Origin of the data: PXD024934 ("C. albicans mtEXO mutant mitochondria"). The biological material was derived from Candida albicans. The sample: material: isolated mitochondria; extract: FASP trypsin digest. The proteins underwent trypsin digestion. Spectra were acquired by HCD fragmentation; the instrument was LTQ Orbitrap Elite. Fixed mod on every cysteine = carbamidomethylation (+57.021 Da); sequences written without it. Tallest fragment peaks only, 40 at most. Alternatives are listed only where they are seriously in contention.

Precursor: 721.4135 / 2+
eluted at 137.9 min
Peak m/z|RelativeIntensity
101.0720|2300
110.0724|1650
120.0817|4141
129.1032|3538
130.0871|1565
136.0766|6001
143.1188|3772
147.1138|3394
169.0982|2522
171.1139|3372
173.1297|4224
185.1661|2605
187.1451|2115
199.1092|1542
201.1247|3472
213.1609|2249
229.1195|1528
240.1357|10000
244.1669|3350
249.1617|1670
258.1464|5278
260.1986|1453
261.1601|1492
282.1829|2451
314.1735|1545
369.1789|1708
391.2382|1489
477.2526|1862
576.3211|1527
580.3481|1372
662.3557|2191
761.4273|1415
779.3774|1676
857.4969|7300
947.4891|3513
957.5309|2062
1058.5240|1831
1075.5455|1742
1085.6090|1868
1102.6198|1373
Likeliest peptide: GTVVDIPALVQAMK - probable, 90%
Error: +7.9 ppm | Matched intensity: 40% | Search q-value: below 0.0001 | Protein: 2-oxoglutarate reductase (SER33, Q5A3K7) | Position in protein: 282-295 | Species: Candida albicans | Order not shown by the fragments: G1-V3, D5-I6, P7-L9, Q11-M13
Interpreted peaks: 101.0720: imm Q; 129.1032: y1-H2O; 130.0871: y1-NH3; 147.1138: y1; 240.1357: b3-H2O; 258.1464: b3; 282.1829: int. IPA; 314.1735: int. VVD; 477.2526: y4; 576.3211: y5; 580.3481: int. PALVQA; 857.4969: y8; 1085.6090: y10